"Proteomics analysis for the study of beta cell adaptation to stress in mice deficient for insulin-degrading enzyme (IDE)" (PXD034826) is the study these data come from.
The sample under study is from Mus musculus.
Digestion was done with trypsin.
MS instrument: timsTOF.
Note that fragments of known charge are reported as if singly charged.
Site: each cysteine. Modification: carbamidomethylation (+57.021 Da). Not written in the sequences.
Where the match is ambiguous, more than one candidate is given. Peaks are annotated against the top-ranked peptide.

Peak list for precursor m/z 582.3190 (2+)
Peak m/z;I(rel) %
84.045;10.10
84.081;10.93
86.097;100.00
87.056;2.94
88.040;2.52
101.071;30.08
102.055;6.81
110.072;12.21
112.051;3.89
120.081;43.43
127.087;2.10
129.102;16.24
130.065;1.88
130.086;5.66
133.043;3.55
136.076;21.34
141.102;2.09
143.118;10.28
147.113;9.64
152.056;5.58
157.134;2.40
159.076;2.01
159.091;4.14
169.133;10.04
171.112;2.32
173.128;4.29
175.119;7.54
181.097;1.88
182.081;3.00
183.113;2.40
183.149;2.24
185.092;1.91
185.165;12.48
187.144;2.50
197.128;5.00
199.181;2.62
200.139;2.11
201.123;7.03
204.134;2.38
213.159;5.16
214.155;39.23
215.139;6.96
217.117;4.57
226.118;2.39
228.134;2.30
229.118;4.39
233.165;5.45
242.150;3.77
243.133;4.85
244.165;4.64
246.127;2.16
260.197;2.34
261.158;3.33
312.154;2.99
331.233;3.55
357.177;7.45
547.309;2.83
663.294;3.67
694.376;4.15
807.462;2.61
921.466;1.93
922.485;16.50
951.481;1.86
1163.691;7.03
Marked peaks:
147.113: y1
261.158: y2
807.462: y7
357.177: b4
129.102: y1-H2O
130.086: y1-NH3
102.055: a1
159.076: a2
228.134: int. GGL
547.309: int. PRHVG
84.045: imm E-H2O
84.081: imm K-NH3
86.097: imm L/I
87.056: imm N
110.072: imm H
Possible peptides:
- EGGLPRHVGNK - 90%
Molecular formula: C49H82N18O15; Error: +2.4 ppm; Matched intensity: 37%; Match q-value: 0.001; Order not shown by the fragments: E1-L4, P5-G9